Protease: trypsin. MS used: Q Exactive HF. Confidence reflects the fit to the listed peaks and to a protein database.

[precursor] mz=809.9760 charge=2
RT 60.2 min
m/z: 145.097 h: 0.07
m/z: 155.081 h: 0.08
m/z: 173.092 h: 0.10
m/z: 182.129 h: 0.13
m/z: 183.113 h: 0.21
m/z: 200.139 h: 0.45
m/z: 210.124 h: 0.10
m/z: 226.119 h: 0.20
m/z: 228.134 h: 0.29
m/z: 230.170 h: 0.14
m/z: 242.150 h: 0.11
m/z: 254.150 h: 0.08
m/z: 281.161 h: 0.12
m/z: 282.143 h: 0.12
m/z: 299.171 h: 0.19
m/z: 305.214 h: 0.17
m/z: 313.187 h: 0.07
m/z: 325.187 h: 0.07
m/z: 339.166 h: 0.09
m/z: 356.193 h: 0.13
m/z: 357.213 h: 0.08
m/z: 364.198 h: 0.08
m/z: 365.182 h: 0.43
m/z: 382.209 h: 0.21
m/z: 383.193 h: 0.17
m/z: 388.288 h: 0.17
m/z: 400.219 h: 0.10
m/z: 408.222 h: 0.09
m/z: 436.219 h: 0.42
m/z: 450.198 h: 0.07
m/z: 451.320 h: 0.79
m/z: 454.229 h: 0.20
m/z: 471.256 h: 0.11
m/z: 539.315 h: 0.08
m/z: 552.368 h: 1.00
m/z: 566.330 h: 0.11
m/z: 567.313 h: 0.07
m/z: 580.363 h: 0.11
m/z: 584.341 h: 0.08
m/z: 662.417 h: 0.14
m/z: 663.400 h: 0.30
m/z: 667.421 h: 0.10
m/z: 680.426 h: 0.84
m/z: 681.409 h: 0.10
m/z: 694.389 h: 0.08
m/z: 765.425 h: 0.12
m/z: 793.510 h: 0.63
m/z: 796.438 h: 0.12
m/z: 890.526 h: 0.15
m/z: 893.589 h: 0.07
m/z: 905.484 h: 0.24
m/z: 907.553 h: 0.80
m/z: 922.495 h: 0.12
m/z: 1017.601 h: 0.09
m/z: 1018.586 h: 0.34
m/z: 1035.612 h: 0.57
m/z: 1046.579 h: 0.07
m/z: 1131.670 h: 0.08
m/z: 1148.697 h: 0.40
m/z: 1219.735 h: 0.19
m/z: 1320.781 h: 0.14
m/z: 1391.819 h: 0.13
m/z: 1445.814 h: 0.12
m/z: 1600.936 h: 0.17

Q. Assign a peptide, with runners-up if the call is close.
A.
1. QVATALQNLQTK(+304.21) - 99%

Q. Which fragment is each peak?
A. internal AT-CO at 145.10, internal AT-H2O at 155.08, internal AT at 173.09, a(2) at 200.14, b(2)-H2O at 210.12, b(2) at 228.13, internal LQ at 242.15, b(3)-H2O at 281.16, b(3)-NH3 at 282.14, b(3) at 299.17, tag ion at 305.21, internal ALQ at 313.19, internal LQN at 356.19, internal ATAL at 357.21, b(4)-H2O at 382.21, b(4)-NH3 at 383.19, b(4) at 400.22, y(1) at 451.32, b(5)-NH3 at 454.23, b(5) at 471.26, y(2) at 552.37, b(6)-H2O at 566.33, b(6)-NH3 at 567.31, b(6) at 584.34, y(3)-H2O at 662.42, y(3)-NH3 at 663.40, y(3) at 680.43, b(7)-H2O at 694.39, y(4) at 793.51, y(5)-NH3 at 890.53, y(5) at 907.55, b(9)-NH3 at 922.50, y(6)-H2O at 1017.60, y(6)-NH3 at 1018.59, y(6) at 1035.61, y(7)-NH3 at 1131.67, y(7) at 1148.70, y(8) at 1219.74, y(9) at 1320.78, y(10) at 1391.82

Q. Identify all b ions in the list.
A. b2, b3, b4, b5 and b6.